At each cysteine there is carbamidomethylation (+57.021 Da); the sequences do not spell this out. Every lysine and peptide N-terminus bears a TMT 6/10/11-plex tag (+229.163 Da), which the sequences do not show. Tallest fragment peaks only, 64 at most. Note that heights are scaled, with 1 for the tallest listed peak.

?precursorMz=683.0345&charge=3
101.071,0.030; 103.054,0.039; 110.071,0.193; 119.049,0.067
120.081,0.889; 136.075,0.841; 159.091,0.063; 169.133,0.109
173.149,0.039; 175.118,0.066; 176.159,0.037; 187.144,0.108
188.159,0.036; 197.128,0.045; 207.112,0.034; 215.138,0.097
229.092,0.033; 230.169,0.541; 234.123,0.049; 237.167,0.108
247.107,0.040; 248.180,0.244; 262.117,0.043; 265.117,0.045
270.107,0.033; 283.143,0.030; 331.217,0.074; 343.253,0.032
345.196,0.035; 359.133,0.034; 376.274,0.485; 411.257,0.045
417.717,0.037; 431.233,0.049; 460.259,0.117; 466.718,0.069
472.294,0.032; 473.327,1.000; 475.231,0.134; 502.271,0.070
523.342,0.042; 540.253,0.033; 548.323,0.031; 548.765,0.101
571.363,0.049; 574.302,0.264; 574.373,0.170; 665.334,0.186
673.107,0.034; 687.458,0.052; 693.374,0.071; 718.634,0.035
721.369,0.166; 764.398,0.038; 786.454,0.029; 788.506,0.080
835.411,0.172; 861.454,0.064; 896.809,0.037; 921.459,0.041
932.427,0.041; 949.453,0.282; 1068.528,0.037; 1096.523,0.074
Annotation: 376.274: y1; 473.327: y2; 237.167: y2(2+); 574.373: y3; 687.458: y4; 788.506: y5; 331.217: b1; 460.259: b2; 574.302: b3; 721.369: b4; 835.411: b5; 949.453: b6; 1096.523: b7; 932.427: b6-NH3; 693.374: a4; 921.459: a6; 1068.528: a7; 187.144: internal TL-CO; 197.128: internal TL-H2O; 215.138: internal TL; 229.092: internal NN; 234.123: internal NF-CO; 247.107: internal YT-H2O; 262.117: internal NF; 265.117: internal YT; 120.081: F immonium; 136.075: Y immonium; 230.169: whole tag
Match: TENFNNFYTLTPK 0.99
Mods: only the fixed ones; Theoretical neutral mass: 2046.0828 Da; Backbone bonds with an ion: 12 of 12; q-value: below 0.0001; Taxon: Mus musculus; Measured neutral mass: 2046.082 Da

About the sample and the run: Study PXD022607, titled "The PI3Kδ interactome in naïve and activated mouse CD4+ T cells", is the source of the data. The sample was obtained from Mus musculus. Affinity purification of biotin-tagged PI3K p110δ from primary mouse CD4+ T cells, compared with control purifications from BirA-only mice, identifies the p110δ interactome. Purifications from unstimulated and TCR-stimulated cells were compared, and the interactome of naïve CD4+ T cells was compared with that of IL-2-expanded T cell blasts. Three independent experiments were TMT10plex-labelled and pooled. Recorded for this sample: material: CD4+ T cell blasts; extract: streptavidin affinity purification; mixed: p110δ-AviTag vs control pull-down, unstimulated vs TCR-stimulated. Cleaved with trypsin. Acquired on Q Exactive Plus with HCD.